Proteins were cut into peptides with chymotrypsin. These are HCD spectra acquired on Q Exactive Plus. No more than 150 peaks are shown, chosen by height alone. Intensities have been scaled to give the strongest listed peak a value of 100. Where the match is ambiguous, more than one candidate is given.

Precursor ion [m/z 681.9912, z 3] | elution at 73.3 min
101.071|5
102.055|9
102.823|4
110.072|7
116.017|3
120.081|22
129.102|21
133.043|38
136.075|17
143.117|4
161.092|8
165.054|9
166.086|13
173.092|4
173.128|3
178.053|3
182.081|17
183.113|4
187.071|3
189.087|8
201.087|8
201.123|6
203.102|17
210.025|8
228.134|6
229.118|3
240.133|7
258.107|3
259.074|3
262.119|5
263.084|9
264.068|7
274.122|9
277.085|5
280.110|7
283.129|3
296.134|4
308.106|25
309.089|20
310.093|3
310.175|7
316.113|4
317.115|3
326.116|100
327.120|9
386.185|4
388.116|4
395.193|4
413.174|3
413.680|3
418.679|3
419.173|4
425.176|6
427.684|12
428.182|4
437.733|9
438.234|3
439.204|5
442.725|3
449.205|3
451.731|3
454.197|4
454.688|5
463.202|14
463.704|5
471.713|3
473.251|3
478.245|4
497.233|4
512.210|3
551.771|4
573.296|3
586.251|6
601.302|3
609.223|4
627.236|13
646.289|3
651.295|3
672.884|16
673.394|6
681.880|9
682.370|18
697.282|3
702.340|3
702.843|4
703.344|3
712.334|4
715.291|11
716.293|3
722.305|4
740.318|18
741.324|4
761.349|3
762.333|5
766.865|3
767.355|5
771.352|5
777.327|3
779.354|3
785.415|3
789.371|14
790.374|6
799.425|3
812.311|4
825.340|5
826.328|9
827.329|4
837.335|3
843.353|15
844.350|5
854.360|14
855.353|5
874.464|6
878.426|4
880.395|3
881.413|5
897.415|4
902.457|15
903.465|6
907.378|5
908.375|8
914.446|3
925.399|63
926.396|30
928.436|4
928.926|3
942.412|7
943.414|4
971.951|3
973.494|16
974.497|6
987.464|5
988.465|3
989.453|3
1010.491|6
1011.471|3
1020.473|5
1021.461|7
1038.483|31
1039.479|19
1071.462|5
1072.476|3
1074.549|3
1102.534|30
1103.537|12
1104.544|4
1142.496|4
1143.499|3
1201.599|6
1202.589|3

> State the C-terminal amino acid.
Y, tyrosine.

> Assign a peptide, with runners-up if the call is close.
TSDLRESIAEVQEM[Oxidation]EKY 0.99

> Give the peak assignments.
925.399: y7-NH3
1102.534: b10
926.396: y7-NH3 isotope
182.081: y1
136.075: immonium Y
973.494: b9
902.457: b8
843.353: y6
463.202: y7-NH3²⁺
789.371: b7
1103.537: b10 isotope
715.291: y5
826.328: y6-NH3
102.055: immonium E
189.087: b2
161.092: a2
942.412: y7
310.175: y2
586.251: y4
874.464: a8
790.374: b7 isotope
974.497: b9 isotope
903.465: b8 isotope
1201.599: b11
844.350: y6 isotope
1071.462: y8
101.071: immonium Q
463.704: y7-NH3²⁺ isotope
771.352: b7-H2O
825.340: y6-H2O
478.245: b9-H2O²⁺
1142.496: y9
928.436: y15²⁺
395.193: b7²⁺
386.185: b7-H2O²⁺
551.771: b10²⁺
1104.544: b10 2nd isotope
827.329: y6-NH3 isotope
943.414: y7 isotope
878.426: y7-CH4SO
413.174: y6-H2O²⁺
716.293: y5 isotope
697.282: y5-H2O
451.731: b8²⁺
779.354: y6-CH4SO
413.680: y6-H2O²⁺ isotope
442.725: b8-H2O²⁺
702.340: b6
1143.499: y9 isotope
471.713: y7²⁺
971.951: y16²⁺
651.295: y5-CH4SO
573.296: b5
601.302: b11²⁺
Probably mixed in: TGHESDINAIC[Carbamidomethyl]F (2+, m/z 682.30): y1 166.086, b3 296.134, y2 326.116, b4 425.176, b5 512.210, b6 627.236, b7 740.318, b8 854.360, b10 1038.483